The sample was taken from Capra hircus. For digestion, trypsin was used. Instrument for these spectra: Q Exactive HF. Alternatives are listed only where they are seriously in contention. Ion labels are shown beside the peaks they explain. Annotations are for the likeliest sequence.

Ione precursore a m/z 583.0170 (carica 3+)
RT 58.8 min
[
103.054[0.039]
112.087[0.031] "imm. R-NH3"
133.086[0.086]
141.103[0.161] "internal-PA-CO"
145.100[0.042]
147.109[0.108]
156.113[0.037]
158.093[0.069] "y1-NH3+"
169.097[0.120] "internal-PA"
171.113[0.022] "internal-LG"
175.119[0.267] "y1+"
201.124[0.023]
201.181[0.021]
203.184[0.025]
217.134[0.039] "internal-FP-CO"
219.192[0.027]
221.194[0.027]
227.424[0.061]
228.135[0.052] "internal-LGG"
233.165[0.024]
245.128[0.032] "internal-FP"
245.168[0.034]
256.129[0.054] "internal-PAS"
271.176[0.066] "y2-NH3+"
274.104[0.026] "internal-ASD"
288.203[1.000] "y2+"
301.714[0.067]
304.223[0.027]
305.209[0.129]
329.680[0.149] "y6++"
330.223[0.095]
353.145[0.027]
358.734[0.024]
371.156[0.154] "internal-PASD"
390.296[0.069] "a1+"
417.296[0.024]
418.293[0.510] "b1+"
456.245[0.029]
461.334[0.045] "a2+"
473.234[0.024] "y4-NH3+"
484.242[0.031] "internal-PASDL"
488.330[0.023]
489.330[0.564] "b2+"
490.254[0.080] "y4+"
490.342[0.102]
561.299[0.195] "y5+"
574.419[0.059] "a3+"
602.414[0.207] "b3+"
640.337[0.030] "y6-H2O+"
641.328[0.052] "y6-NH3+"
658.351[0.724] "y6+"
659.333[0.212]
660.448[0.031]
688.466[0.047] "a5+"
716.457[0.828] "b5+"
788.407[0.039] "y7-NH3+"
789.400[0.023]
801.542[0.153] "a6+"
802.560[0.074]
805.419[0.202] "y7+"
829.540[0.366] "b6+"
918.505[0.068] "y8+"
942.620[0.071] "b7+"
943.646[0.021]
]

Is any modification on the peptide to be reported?
Yes, modified as follows: an iTRAQ 8-plex tag on the N-terminus.

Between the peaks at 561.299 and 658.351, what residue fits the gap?
The observed gap, 97.052, agrees with the residue mass of proline (P), 97.053.

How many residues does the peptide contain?
Residues: 14.

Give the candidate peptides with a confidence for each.
1) [+304.2054]-IALGGLLFPASDLR (confident, 99%)

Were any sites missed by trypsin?
No.